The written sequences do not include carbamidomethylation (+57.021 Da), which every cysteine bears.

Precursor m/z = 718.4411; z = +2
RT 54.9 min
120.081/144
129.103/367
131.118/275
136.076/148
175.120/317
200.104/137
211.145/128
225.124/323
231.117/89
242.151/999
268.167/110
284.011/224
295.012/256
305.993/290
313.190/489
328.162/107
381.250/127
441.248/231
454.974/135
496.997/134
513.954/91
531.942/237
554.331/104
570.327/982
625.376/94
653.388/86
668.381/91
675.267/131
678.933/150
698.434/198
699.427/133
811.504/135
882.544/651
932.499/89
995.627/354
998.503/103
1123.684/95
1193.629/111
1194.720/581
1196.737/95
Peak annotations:
y6: 570.327
y8 +LK: 811.504
y9 +A: 882.544
y10 +L: 995.627
y11 +Q: 1123.684
y12 +A: 1194.720
b2 +IQ: 242.151
b3 +A: 313.190
b4 +Q: 441.248
b5 +L: 554.331
b6 +A: 625.376
y13-17^2+: 653.388
b2-17: 225.124
internal QA: 200.104
internal PGL: 268.167
internal QAQ: 328.162
internal PGLI: 381.250
Sequences that fit: {"IQAQLALKPGLIGN": 0.90}
Molecular formula: C65H114N18O18; Calculated mass: 1434.8558 Da; Error: +8.2 ppm; Explained intensity: 59%; Stretches of unproven order: I1-Q2, L7-K8, P9-N14

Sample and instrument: Sample from Homo sapiens. Precursor fragmentation: HCD.